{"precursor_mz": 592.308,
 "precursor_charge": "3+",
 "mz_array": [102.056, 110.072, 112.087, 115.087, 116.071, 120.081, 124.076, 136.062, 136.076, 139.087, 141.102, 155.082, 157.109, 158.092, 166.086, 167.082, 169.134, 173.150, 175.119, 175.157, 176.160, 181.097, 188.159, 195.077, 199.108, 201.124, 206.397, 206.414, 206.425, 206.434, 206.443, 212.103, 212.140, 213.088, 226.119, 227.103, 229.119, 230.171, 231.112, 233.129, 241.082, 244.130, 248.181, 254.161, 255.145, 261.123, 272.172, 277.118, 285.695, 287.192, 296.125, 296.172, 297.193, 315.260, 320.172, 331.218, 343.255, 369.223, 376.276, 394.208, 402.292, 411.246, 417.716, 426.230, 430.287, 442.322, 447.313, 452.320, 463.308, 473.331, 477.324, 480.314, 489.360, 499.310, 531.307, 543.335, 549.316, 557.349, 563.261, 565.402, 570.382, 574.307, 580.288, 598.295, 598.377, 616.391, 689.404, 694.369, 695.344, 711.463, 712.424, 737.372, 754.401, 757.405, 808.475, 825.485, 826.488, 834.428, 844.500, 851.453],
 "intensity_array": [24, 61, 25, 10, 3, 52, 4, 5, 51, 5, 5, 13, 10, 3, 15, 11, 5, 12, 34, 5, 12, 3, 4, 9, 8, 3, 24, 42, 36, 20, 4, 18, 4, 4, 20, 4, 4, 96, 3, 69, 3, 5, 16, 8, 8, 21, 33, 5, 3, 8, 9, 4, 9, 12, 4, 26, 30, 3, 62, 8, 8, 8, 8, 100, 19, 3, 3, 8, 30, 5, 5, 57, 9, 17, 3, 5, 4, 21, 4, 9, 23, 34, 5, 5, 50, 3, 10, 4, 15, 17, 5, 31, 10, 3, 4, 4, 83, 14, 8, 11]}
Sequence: (tmt)-TVS(ph)VLDPYYRPR
Reliability: 99%
Molecular formula: C75[13C]4H125N19[15N]O24P; Bond coverage: 7 of 11; Protein match: Dual specificity testis-specific protein kinase 2 (TESK2, Q96S53); Position in protein: 379-390; Taxon: Homo sapiens; Precursor neutral mass: 1773.902 Da
Peak annotations:
175.119 y1
272.172 y2
296.172 y4^2
754.401 y5
851.453 y6
426.230 y6^2
331.218 b1
430.287 b2
157.109 y1-H2O
158.092 y1-NH3
254.161 y2-H2O
255.145 y2-NH3
411.246 y3-NH3
574.307 y4-NH3
737.372 y5-NH3
834.428 y6-NH3
417.716 y6-NH3^2
499.310 b3-H3PO4
598.377 b4-H3PO4
711.463 b5-H3PO4
826.488 b6-H3PO4
402.292 a2
580.288 internal-PYYR
112.087 imm R-NH3
136.076 imm Y
230.171 cleaved tag

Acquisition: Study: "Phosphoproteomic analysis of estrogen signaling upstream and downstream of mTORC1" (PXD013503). The sample was obtained from Homo sapiens. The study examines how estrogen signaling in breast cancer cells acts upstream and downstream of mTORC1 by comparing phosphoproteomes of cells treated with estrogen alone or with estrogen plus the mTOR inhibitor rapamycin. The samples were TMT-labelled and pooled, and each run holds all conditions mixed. Conditions of this sample: strain: MCF-7; material: cells; mixed conditions: estrogen; estrogen plus rapamycin. The measurements were made on Q Exactive.